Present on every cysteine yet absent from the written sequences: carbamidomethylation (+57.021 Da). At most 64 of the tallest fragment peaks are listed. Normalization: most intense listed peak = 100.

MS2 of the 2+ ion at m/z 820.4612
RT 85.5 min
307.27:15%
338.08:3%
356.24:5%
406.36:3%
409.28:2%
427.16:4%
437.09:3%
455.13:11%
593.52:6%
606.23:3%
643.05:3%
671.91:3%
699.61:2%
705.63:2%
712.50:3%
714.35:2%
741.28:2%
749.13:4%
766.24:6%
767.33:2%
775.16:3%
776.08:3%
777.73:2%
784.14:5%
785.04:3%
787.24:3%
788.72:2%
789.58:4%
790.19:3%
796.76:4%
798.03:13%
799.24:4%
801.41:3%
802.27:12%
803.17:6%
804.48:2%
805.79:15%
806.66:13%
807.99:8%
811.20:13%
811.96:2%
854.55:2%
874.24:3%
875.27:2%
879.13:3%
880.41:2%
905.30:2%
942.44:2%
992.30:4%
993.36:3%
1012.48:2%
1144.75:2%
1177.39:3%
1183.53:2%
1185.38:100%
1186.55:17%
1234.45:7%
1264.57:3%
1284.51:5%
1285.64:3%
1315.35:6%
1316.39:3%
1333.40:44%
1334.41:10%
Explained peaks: 307.27 (y3), 338.08 (b3-H2O), 356.24 (b3), 427.16 (a4), 437.09 (b4-H2O), 455.13 (b4), 766.24 (b7), 767.33 (b7 M+1), 787.24 (y7), 811.20 (parent-H2O^2), 874.24 (y8), 1185.38 (y11), 1186.55 (y11 M+1), 1234.45 (b11), 1284.51 (y12), 1285.64 (y12 M+1), 1333.40 (b12), 1334.41 (b12 M+1)
Match: ELLVPLTSSMYVPGK(+6)
Est. probability: 99%
Other contenders: none close
Modified residues: a heavy SILAC label on K15; Elemental formula: C69[13C]6H124N16O22S; Calculated monoisotopic mass: 1638.8998 Da; Explained intensity: 58%; Bonds covered: 6 of 14; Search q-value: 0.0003; Taxon: Mus musculus; Order not fixed by the main ion series: E1-L3, P5-T7, S9-Y11, P13-K15

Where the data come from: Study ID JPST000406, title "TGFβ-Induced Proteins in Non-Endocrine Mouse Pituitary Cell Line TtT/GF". The sample derives from Mus musculus. The protein sample was treated with trypsin for digestion. Spectrometer: LTQ Orbitrap. The fragment scans are low resolution (about ±0.5 m/z).